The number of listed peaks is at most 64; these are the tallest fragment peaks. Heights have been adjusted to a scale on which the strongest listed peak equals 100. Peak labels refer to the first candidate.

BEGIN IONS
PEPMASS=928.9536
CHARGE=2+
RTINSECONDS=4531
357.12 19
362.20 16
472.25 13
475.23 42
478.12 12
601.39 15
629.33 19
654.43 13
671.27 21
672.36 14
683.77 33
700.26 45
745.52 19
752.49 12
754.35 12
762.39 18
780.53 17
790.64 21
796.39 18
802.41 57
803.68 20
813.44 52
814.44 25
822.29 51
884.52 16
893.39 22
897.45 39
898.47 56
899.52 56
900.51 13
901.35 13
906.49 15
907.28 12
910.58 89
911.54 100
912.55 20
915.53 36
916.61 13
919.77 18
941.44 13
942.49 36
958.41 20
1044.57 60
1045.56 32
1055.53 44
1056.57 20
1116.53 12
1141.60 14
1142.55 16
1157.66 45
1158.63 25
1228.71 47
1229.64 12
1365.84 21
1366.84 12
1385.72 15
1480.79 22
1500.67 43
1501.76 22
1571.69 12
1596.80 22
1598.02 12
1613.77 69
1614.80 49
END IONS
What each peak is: y4 at 472.25 | y7 at 745.52 | y8 at 802.41 | y9 at 915.53 | y10 at 1044.57 | y11 at 1157.66 | y12 at 1228.71 | y13 at 1365.84 | y13 2+ at 683.77 | y14 at 1480.79 | y15 2+ at 790.64 | b5 at 629.33 | b6 at 700.26 | b7 at 813.44 | b8 at 942.49 | b9 at 1055.53 | b13 at 1385.72 | b14 at 1500.67 | b15 at 1613.77 | y9-NH3 at 898.47 | b4-NH3 at 475.23 | b7-NH3 at 796.39 | b15-NH3 at 1596.80 | a5 at 601.39 | b7 M+1 at 814.44 | y9 M+1 at 916.61 | y10 M+1 at 1045.56 | b9 M+1 at 1056.57 | y11 M+1 at 1158.63 | y12 M+1 at 1229.64 | y13 M+1 at 1366.84 | b14 M+1 at 1501.76 | b15 M+1 at 1614.80
ID: NYVDHAIELGSADDIPK
Reliability: very high, 99%
Modified residues: none; Precursor error: -1.4 ppm; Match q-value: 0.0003; From protein: 2-keto-4-pentenoate hydratase/2-oxohepta-3-ene-1,7-dioic acid hydratase in catechol pathway (HNR31_001631, A0A7V9Z6K0); Residues: 98-114; Organism: Thermaerobacillus caldiproteolyticus; Neutral mass: 1855.893 Da; Order not fixed by the main ion series: N1-Y2, S11-D13, P16-K17

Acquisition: The sample was obtained from Thermaerobacillus caldiproteolyticus. Sample conditions: strain: 1A02591; material: culture supernatant (secretome); medium: casein medium (0.3% casein, 0.2% yeast extract, artificial seawater, pH 7.5); time: 12 h growth at 55°C; extract: TCA/acetone precipitated proteins, trypsin digest; genome: JAEILW000000000. The proteins had been digested by trypsin. Setup: LTQ Orbitrap Elite, CID. Fragment tolerance: 0.5 m/z.